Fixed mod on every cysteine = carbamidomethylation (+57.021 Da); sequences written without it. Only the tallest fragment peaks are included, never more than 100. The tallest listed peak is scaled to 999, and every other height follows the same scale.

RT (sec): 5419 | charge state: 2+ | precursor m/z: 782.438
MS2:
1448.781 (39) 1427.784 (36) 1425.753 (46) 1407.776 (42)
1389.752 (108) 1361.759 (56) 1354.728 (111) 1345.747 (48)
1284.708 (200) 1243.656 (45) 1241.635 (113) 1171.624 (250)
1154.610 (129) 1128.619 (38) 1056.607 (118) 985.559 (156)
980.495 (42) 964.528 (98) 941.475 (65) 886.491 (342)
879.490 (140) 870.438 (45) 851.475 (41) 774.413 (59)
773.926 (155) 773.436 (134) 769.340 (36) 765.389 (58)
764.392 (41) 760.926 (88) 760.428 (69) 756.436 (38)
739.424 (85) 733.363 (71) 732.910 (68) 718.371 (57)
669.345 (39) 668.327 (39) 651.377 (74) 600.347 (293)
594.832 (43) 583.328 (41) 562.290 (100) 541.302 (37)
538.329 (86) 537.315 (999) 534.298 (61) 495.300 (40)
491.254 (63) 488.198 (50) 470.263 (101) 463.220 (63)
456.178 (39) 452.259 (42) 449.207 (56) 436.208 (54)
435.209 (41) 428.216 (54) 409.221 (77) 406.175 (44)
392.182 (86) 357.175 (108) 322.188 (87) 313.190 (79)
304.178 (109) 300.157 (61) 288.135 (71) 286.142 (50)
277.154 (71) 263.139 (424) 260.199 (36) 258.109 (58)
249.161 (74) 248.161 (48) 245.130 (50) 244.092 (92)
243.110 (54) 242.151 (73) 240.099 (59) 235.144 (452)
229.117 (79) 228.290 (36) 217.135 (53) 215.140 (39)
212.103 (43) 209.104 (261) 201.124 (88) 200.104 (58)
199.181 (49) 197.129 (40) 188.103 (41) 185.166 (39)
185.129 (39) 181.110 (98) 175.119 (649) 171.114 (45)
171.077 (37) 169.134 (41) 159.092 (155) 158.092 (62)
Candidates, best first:
1. VYLDAVFRPNLTR (confident, 99%)
Molecular formula: C72H114N20O19
Observed mass: 1562.861 Da
Stretches of unproven order: P9-T12
Fragment matches:
- y9²⁺, 537.32
- y1, 175.12
- a2, 235.14
- b2, 263.14
- y7-NH3, 886.49
- y5, 600.35
- y10-NH3, 1171.62
- y11-NH3, 1284.71
- y8-NH3, 985.56
- precursor-NH3²⁺, 773.93
- precursor-H2O²⁺, 773.44
- y9-NH3, 1056.61
- FR internal, 304.18
- b12, 1389.75
- b5, 562.29
- b8, 964.53
- LD-CO internal, 201.12
- YLD internal, 392.18
- y6-NH3, 739.42
- LD internal, 229.12
- y11²⁺, 651.38
- YL-CO internal, 249.16
- YL internal, 277.15
- y12²⁺, 732.91
- b4, 491.25
- YLDA internal, 463.22
- y1-NH3, 158.09
- LDA internal, 300.16
- a12, 1361.76
- b2-H2O, 245.13
- DAV internal, 286.14
- AV internal, 171.11
- y10²⁺, 594.83
- PN internal, 212.10
- y7²⁺, 452.26
- y5-NH3, 583.33
- LT-H2O internal, 197.13
- LT internal, 215.14
- y6, 756.44

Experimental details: The sample was obtained from Bombyx mori. The sample: material: whole animal; time: egg, freshly laid (white); stage: egg. The peptides come from proteins digested with trypsin. Fragmentation by HCD; spectra measured on Orbitrap Exploris 480.